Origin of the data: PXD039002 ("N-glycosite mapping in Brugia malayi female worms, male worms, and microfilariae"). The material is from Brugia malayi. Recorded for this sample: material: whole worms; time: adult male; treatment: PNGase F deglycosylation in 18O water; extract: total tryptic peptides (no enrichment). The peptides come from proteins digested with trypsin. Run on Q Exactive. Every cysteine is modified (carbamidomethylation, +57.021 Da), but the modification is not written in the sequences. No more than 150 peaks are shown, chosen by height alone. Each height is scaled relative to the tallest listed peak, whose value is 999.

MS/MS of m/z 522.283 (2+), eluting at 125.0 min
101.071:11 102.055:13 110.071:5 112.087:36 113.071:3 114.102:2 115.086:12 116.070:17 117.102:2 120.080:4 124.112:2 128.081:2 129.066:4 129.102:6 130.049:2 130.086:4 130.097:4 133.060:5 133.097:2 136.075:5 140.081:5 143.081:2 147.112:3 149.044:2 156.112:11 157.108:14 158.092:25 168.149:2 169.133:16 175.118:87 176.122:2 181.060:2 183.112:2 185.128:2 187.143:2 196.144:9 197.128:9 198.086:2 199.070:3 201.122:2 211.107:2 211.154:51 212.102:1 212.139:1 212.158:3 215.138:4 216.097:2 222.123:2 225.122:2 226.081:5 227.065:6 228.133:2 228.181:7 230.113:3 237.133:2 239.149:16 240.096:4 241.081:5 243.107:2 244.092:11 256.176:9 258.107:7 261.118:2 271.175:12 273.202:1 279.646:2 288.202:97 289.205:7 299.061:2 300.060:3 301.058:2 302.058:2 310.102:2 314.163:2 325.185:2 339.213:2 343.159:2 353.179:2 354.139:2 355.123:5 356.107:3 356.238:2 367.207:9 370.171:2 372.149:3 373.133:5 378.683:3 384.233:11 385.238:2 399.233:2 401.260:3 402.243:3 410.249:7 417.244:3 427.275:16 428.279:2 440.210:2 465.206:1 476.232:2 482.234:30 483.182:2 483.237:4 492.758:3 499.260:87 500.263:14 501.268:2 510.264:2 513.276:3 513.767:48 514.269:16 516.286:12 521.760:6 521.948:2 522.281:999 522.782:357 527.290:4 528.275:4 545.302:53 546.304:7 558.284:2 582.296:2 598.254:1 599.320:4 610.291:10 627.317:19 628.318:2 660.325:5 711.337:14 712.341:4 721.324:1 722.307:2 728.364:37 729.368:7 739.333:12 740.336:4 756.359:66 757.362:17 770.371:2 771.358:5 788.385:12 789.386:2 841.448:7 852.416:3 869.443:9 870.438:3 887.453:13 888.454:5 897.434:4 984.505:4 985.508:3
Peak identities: 175.118 y1, 288.202 y2, 417.244 y3, 545.302 y4, 660.325 y5, 788.385 y6, 887.453 y7, 256.176 b2, 384.233 b3, 499.260 b4, 627.317 b5, 314.163 b5++, 756.359 b6, 378.683 b6++, 869.443 b7, 157.108 y1-H2O, 158.092 y1-NH3, 271.175 y2-NH3, 399.233 y3-H2O, 527.290 y4-H2O, 528.275 y4-NH3, 770.371 y6-H2O, 771.358 y6-NH3, 239.149 b2-NH3, 367.207 b3-NH3, 482.234 b4-NH3, 610.291 b5-NH3, 739.333 b6-NH3, 370.171 b6-NH3++, 852.416 b7-NH3, 228.181 a2, 356.238 a3, 599.320 a5, 728.364 a6, 841.448 a7, 513.276 precursor-H2O++, 513.767 precursor-NH3++, 522.281 precursor++, 216.097 internal-QD-CO, 228.133 internal-VQ, 230.113 internal-QE-CO, 240.096 internal-QE-H2O, 244.092 internal-QD, 258.107 internal-QE, 343.159 internal-VQD, 355.123 internal-DQE-H2O, 372.149 internal-QDQ, 373.133 internal-DQE, 101.071 imm(Q), 102.055 imm(E), 112.087 imm(R-NH3), 176.122 y1 M+1, 289.205 y2 M+1, 385.238 b3 M+1, 483.237 b4-NH3 M+1, 500.263 b4 M+1, 501.268 b4 M+2, 514.269 precursor-NH3++ M+1, 522.782 precursor++ M+1, 546.304 y4 M+1, 628.318 b5 M+1, 729.368 a6 M+1, 740.336 b6-NH3 M+1, 757.362 b6 M+1, 789.386 y6 M+1, 888.454 y7 M+1
ID: RVQDQEIR
Certainty: high
Other possibilities: none close
Mods: none; Share of listed intensity explained: 86%; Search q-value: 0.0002; Neutral mass: 1042.551 Da; Residues the ladder does not order: none